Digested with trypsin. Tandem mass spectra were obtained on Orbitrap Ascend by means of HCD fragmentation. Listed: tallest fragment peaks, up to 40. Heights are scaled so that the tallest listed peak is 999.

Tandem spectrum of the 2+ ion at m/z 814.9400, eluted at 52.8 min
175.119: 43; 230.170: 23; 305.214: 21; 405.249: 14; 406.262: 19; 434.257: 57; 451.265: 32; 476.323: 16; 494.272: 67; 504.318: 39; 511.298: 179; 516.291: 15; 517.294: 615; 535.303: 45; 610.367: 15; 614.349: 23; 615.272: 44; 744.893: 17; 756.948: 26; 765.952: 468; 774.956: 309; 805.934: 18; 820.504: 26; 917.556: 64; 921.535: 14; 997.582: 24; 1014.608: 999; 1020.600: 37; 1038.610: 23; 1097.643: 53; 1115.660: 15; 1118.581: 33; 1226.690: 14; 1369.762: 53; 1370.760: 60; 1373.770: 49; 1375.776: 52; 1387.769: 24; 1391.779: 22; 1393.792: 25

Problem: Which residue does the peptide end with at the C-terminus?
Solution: Arginine (R).

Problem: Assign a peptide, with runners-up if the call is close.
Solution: (+304.21)-ET(+79.97)PPPLVPPAAR [firm]

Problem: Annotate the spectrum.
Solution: 175.119 = y(1), 305.214 = whole tag, 405.249 = int. PPPL, 406.262 = a(1), 434.257 = b(1), 494.272 = y(5)-NH3, 504.318 = int. PPPLV, 511.298 = y(5), 517.294 = b(2)-H3PO4, 610.367 = y(6), 614.349 = b(3)-H3PO4, 615.272 = b(2), 765.952 = precursor-H3PO4^2+, 805.934 = precursor-H2O^2+, 820.504 = y(8), 917.556 = y(9), 921.535 = b(6)-H3PO4, 997.582 = y(10)-NH3, 1014.608 = y(10), 1020.600 = b(7)-H3PO4, 1097.643 = y(11)-H3PO4, 1118.581 = b(7)